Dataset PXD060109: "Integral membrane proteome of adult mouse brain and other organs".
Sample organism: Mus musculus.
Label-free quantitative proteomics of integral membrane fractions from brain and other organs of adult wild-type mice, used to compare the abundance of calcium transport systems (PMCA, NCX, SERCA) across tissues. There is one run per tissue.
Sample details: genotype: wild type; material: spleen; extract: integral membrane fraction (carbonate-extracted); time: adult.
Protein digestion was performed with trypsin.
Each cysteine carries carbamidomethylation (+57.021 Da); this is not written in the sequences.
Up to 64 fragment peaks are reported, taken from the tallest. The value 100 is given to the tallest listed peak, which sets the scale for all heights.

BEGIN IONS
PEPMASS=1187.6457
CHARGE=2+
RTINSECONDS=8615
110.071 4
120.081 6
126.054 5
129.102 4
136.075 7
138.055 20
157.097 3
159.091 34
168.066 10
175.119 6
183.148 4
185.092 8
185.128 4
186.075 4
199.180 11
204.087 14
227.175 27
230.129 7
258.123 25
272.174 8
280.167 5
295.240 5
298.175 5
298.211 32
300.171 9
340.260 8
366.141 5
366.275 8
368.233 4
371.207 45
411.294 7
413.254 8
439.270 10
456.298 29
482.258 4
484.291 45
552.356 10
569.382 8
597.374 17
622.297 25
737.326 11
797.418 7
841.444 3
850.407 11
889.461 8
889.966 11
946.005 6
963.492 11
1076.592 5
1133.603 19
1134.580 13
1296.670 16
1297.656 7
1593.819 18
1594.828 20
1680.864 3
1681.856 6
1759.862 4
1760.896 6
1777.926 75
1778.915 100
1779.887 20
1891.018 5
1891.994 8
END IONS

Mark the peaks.
| m/z | ion |
|---|---|
| 175.119 | y1 +R |
| 622.297 | y5 |
| 737.326 | y6 +D |
| 850.407 | y7 +I |
| 963.492 | y8 +L |
| 1133.603 | y10 +GL |
| 1296.670 | y11 +Y |
| 1593.819 | y14 +PSL |
| 797.418 | y14^2+ |
| 1680.864 | y15 +S |
| 1777.926 | y16 +P |
| 889.461 | y16^2+ |
| 1891.018 | y17 +L |
| 946.005 | y17^2+ |
| 227.175 | b2 +LL |
| 298.211 | b3 +A |
| 484.291 | b4 +W |
| 597.374 | b5 +L |
| 1760.896 | y16-NH3 |
| 199.180 | a2 |
| 456.298 | a4 |
| 569.382 | a5 |
| 157.097 | int(PS-CO) |
| 185.092 | int(PS) |
| 185.128 | int(LA) |
| 230.129 | int(AW-CO) |
| 258.123 | int(AW) |
| 272.174 | int(WL-CO) |
| 280.167 | int(LPS-H2O) |
| 298.175 | int(LPS) |
| 300.171 | int(WL) |
| 340.260 | int(LLI) |
| 371.207 | int(LAW) |
| 482.258 | int(PSPSL) |
| 136.075 | immonium Y |
| 159.091 | immonium W |
| 889.966 | y16^2+ iso1 |
| 1594.828 | y14 iso1 |
| 1681.856 | y15 iso1 |
| 1778.915 | y16 iso1 |

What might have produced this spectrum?
LLAWLPSPSLYGLLIDSSCIR, 0.99

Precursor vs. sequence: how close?
Calculated m/z 1187.6456 implies an error of +0.1 ppm.

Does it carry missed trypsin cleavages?
No.

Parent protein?
Solute carrier organic anion transporter family member 2A1 (Slco2a1, Q9EPT5), residues 561 to 581.